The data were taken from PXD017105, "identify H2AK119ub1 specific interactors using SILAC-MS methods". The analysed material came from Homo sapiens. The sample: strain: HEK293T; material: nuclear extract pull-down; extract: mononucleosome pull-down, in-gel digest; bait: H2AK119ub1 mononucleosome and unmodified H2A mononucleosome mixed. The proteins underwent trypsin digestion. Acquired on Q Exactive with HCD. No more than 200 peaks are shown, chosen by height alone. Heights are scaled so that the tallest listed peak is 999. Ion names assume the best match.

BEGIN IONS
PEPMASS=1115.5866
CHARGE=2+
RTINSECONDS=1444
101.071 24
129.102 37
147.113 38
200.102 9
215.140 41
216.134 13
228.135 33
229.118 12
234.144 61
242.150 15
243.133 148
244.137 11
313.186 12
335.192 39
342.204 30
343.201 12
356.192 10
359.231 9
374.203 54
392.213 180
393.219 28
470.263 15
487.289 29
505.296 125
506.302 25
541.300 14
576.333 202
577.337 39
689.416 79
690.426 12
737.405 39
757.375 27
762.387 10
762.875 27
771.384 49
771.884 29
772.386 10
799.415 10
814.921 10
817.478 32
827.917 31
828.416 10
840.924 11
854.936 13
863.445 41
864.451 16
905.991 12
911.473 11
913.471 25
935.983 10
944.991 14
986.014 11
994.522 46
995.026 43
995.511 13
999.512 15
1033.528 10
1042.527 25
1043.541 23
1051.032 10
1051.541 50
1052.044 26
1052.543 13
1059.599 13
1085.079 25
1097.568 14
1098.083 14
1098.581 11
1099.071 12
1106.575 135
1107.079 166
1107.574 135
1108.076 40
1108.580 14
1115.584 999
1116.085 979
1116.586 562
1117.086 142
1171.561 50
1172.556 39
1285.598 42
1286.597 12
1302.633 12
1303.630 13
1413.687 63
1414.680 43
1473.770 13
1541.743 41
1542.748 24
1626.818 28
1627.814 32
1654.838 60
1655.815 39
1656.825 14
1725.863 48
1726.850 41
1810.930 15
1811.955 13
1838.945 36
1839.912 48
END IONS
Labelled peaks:
147.113	y1+
234.144	y2+
335.192	y3+
392.213	y4+
505.296	y5+
576.333	y6+
689.416	y7+
817.478	y8+
1059.599	y10+
1473.770	y13+
737.405	y13++
944.991	y17++
994.522	y18++
243.133	b2+
342.204	b3+
470.263	b4+
541.300	b5+
757.375	b7+
913.471	b8+
1042.527	b9+
1171.561	b10+
1285.598	b11+
1413.687	b12+
1541.743	b13+
771.384	b13++
1654.838	b14+
827.917	b14++
1725.863	b15+
863.445	b15++
1838.945	b16+
129.102	y1-H2O+
216.134	y2-H2O+
374.203	y4-H2O+
487.289	y5-H2O+
935.983	y17-H2O++
986.014	y18-NH3++
762.387	b13-H2O++
762.875	b13-NH3++
854.936	b15-NH3++
911.473	b16-NH3++
1033.528	b19-H2O++
215.140	a2+
1106.575	p-H2O++
1115.584	p++
200.102	int. QA
228.135	int. VQ
229.118	int. EV
242.150	int. QI
313.186	int. QIA
101.071	imm(Q)
244.137	b2+ M+1
393.219	y4+ M+1
506.302	y5+ M+1
577.337	y6+ M+1
690.426	y7+ M+1
771.884	b13++ M+1
772.386	b13++ M+2
828.416	b14++ M+1
995.026	y18++ M+1
1107.079	p-H2O++ M+1
1107.574	p-H2O++ M+2
1108.076	p-H2O++ M+3
1116.085	p++ M+1
1116.586	p++ M+2
1117.086	p++ M+3
1172.556	b10+ M+1
1286.597	b11+ M+1
1414.680	b12+ M+1
1542.748	b13+ M+1
Interpretation: LEVQATDREENKQIALGTSK
Confidence: 0.99
Modifications: none
Chemical formula: C93H160N28O35
Error: -0.6 ppm
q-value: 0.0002
Protein match: DNA topoisomerase 1 (TOP1, P11387)
Protein positions: 701-720
Precursor neutral mass: 2229.159 Da
Order not fixed by the main ion series: L1-E2, T6-D7